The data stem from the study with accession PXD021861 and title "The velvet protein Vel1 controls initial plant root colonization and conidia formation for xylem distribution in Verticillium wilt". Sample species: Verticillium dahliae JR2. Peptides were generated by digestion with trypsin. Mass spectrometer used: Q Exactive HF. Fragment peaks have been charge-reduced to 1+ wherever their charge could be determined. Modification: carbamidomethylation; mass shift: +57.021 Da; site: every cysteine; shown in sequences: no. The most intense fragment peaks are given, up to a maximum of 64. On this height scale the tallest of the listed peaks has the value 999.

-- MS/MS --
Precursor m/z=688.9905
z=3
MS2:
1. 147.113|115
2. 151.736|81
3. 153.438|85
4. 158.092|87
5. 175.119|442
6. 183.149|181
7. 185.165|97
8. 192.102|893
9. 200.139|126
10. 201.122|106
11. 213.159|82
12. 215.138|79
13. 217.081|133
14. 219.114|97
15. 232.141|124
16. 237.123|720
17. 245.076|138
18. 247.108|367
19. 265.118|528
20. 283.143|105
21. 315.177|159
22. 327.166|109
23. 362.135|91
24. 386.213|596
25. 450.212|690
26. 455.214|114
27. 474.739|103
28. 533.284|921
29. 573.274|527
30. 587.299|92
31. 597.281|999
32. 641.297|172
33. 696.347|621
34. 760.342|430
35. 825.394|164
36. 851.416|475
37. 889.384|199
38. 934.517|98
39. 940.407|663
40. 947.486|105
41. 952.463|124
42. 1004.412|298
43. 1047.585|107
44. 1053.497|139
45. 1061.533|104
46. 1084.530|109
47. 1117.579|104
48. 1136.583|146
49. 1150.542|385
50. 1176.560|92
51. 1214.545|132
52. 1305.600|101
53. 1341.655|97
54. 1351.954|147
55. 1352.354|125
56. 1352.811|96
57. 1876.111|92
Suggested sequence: YTDTKLEPLDEYFAM[Oxidation]GR
P(correct): 0.99
Formula: C92H137N21O31S
Mass error: -0.6 ppm
Explained intensity: 62%
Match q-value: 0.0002
Species: Verticillium dahliae
Order not fixed by the main ion series: Y1-T2, D3-E7, A14-M15
Matched peaks: 158.09 [y1-17], 175.12 [y1], 217.08 [internal TD], 219.11 [internal FA], 232.14 [y2], 237.12 [a2], 245.08 [internal DE], 247.11 [b2-18], 265.12 [b2], 315.18 [y3-64], 362.14 [b3-18], 386.21 [y4-64], 450.21 [y4], 455.21 [internal EPLD], 474.74 [b8^2], 533.28 [y5-64], 597.28 [y5], 696.35 [y6-64], 760.34 [y6], 851.42 [b7], 889.38 [y7], 1004.41 [y8], 1053.50 [y9-64], 1061.53 [b9], 1176.56 [b10], 1214.55 [y10], 1305.60 [b11]